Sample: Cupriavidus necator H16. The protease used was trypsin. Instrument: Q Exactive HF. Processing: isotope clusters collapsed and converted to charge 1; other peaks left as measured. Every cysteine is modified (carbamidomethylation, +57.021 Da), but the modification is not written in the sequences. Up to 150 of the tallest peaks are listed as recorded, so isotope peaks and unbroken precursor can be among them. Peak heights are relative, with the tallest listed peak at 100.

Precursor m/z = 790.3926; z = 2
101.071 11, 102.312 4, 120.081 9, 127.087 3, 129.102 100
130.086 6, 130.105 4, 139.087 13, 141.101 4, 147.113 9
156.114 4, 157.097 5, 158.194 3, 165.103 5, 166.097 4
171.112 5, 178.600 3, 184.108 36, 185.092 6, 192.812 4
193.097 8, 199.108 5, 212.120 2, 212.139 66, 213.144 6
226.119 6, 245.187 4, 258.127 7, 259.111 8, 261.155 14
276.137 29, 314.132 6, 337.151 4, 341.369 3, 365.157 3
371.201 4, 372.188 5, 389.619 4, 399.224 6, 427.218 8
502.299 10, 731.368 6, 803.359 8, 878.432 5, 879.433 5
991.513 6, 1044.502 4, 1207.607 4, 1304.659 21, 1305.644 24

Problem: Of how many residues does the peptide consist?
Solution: 13 residues in total.

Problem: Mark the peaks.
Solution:
imm. Q: 101.071
imm. F: 120.081
y1-H2O: 129.102
y1-NH3: 130.086
y1-H2O M+1: 130.105
y1: 147.113
b2-CH4SO: 212.139
b2-CH4SO M+1: 213.144
b2-H2O: 258.127
b2-NH3: 259.111
y2: 261.155
b2: 276.137
internal PTD: 314.132
y3-H2O: 371.201
y3-NH3: 372.188
internal PTDL: 427.218
y4: 502.299
y6: 731.368
y7: 878.432
y8: 991.513
y10: 1207.607
y11: 1304.659

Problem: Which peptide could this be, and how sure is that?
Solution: M(ox)KPTDLFNDLQNK (firm)